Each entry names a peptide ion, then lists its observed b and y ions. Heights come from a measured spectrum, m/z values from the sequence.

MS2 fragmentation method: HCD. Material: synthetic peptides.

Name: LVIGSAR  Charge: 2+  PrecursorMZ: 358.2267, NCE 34
175.119   32 (y1); 213.160   23 (b2); 246.156   3 (y2); 333.188   4 (y3); 390.210   40 (y4); 470.297   1 (b5);
503.294   100 (y5); 602.362   13 (y6)

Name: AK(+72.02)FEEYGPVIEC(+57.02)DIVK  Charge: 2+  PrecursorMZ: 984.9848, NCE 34
147.113   10 (y1); 246.181   9 (y2); 272.160   100 (b2); 359.265   4 (y3); 419.229   29 (b3); 474.292   7 (y4);
547.264   2 (b9(2+)); 548.271   10 (b4); 565.300   2 (y10(2+)); 677.314   5 (b5); 805.856   2 (b13(2+)); 840.377   2 (b6);
1129.592   46 (y10)

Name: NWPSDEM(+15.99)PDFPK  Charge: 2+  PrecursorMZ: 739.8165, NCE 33
147.113   100 (y1); 244.166   58 (y2); 301.130   24 (b2); 391.234   29 (y3); 603.314   40 (y5); 1178.503   21 (y10)

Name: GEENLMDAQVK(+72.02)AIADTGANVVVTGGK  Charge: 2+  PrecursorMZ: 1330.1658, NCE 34
147.113   13 (y1); 187.071   26 (b2); 204.134   16 (y2); 261.156   44 (y3); 316.114   9 (b3); 362.203   100 (y4);
430.157   12 (b4); 461.272   83 (y5); 543.241   38 (b5); 560.340   61 (y6); 659.409   22 (y7); 674.281   8 (b6);
773.452   22 (y8); 844.489   9 (y9); 860.345   14 (b8); 901.510   25 (y10); 988.404   9 (b9); 1002.558   37 (y11);
1087.472   10 (b10); 1117.585   34 (y12); 1188.622   57 (y13); 1301.706   27 (y14); 1372.743   33 (y15); 1572.859   29 (y16);
1671.928   11 (y17); 1871.023   7 (y19)

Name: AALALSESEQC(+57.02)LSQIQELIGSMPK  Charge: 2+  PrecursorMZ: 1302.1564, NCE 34
143.081   5 (b2); 147.113   12 (y1); 244.166   100 (y2); 256.166   93 (b3); 327.203   65 (b4); 375.206   17 (y3);
440.287   14 (b5); 462.238   9 (y4); 519.260   69 (y5); 527.319   5 (b6); 632.344   29 (y6); 656.361   8 (b7);
745.428   18 (y7); 872.436   3 (b9); 874.470   14 (y8); 1000.495   7 (b10); 1002.529   31 (y9); 1115.613   16 (y10);
1160.525   4 (b11); 1243.672   6 (y11); 1330.703   23 (y12); 1443.788   15 (y13); 1603.818   13 (y14); 1731.877   6 (y15);
1947.951   6 (y17)

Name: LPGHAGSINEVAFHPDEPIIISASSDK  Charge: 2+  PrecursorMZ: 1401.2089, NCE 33
262.140   15 (y2); 405.224   18 (b4); 436.204   27 (y4); 476.262   26 (b5); 507.241   36 (y5); 594.273   83 (y6);
707.357   50 (y7); 733.399   15 (b8); 820.441   58 (y8); 847.442   16 (b9); 934.950   18 (b18(2+)); 976.485   25 (b10);
1030.578   48 (y10); 1075.553   30 (b11); 1104.576   25 (b21(2+)); 1146.590   25 (b12); 1159.620   33 (y11); 1328.156   21 (b26(2+));
1371.700   100 (y13); 1430.718   52 (b14)

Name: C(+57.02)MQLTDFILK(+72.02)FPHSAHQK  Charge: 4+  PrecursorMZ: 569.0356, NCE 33
147.113   100 (y1); 354.183   16 (y6(2+)); 402.709   13 (y7(2+)); 412.230   10 (y3); 476.243   12 (y8(2+)); 570.299   13 (y5);
576.301   22 (y9(2+)); 632.844   78 (y10(2+)); 707.358   18 (y6); 783.888   8 (b12(2+)); 804.411   91 (y7); 951.480   38 (y8)

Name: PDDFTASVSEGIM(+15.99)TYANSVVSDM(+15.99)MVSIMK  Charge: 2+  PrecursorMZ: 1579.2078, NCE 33
147.113   32 (y1); 278.153   100 (y2); 391.237   43 (y3); 478.269   47 (y4); 970.441   13 (y8); 1366.583   14 (b13)

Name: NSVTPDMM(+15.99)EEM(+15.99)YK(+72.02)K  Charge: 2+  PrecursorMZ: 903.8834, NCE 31
147.113   28 (y1); 202.082   90 (b2); 301.151   100 (b3); 347.229   14 (y2); 402.198   58 (b4); 510.292   15 (y3);
531.728   3 (y7(2+)); 597.248   21 (y8(2+)); 657.328   13 (y4); 703.288   59 (y10(2+)); 745.319   1 (b7); 753.812   17 (y11(2+));
786.370   10 (y5); 915.413   3 (y6); 1062.448   13 (y7); 1193.489   11 (y8); 1308.516   7 (y9); 1405.568   78 (y10);
1506.616   16 (y11)

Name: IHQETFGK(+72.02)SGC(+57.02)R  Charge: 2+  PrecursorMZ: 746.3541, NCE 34
175.119   9 (y1); 251.150   100 (b2); 379.209   26 (b3); 392.171   1 (y3); 508.251   3 (b4); 609.299   4 (b5);
679.319   2 (y5); 736.341   5 (y6); 1013.505   3 (b8)

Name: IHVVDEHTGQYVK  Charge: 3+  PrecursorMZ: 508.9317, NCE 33
147.113   86 (y1); 246.181   14 (y2); 251.150   100 (b2); 350.219   27 (b3); 409.245   9 (y3); 415.711   5 (b7(2+));
416.719   14 (y7(2+)); 449.287   5 (b4); 466.235   4 (b8(2+)); 481.241   15 (y8(2+)); 538.754   16 (y9(2+)); 558.775   23 (b10(2+));
564.314   9 (b5); 588.288   22 (y10(2+)); 594.325   26 (y5); 637.822   22 (y11(2+)); 640.307   5 (b11(2+)); 693.357   10 (b6);
695.372   49 (y6); 832.431   14 (y7); 961.474   5 (y8); 1076.501   21 (y9); 1175.569   8 (y10)

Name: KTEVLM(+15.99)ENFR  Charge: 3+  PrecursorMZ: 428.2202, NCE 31
175.119   50 (y1); 180.100   7 (b3(2+)); 230.150   7 (b2); 283.140   1 (y4(2+)); 286.176   3 (b5(2+)); 322.187   19 (y2);
356.658   1 (y5(2+)); 359.193   6 (b3); 359.694   6 (b6(2+)); 413.200   5 (y6(2+)); 436.230   44 (y3); 458.261   50 (b4);
565.273   100 (y4); 571.345   68 (b5); 712.308   34 (y5); 825.392   1 (y6); 924.461   2 (y7)

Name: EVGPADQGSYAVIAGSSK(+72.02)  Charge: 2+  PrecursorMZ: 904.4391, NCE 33
229.118   5 (b2); 286.140   3 (b3); 383.193   62 (b4); 454.230   51 (b5); 569.257   42 (b6); 754.337   100 (b8);
967.509   12 (y9); 1522.738   11 (y15)